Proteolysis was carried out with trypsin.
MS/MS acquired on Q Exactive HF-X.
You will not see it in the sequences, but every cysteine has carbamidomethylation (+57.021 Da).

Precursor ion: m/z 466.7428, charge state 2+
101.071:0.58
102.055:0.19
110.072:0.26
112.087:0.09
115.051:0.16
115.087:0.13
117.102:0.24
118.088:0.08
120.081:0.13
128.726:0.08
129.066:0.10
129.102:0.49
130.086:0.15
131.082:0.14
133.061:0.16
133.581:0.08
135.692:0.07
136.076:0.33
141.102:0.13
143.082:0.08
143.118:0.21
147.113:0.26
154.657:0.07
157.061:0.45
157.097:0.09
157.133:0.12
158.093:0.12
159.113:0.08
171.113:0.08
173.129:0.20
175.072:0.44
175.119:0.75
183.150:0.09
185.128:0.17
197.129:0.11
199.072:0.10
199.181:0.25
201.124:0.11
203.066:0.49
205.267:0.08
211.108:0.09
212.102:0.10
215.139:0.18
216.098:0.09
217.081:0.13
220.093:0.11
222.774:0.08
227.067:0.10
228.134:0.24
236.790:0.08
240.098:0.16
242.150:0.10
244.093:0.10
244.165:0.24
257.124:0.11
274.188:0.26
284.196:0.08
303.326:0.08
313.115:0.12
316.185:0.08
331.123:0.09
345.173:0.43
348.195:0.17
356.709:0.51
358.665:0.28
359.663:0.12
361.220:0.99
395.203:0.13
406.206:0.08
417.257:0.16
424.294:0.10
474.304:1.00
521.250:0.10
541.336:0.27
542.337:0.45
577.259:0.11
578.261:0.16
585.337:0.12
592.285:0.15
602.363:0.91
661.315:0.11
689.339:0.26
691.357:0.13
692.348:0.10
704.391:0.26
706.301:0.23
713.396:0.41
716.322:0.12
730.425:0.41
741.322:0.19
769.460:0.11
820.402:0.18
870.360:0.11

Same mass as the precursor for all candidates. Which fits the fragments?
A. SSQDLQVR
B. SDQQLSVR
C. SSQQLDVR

Which one? B, SDQQLSVR. Per candidate, the matched b and y ions number 3 for A, 8 for B and 3 for C.

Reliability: high, 99%
Ion assignments: 474.304 = y4; 361.220 = y3; 602.363 = y5; 175.119 = y1; 101.071 = immonium Q; 356.709 = y6-H2O++; 203.066 = b2; 175.072 = a2; 713.396 = y6-NH3; 730.425 = y6; 274.188 = y2; 585.337 = y5-NH3; 313.115 = b3-H2O; 158.093 = y1-NH3; 112.087 = immonium R-NH3; 331.123 = b3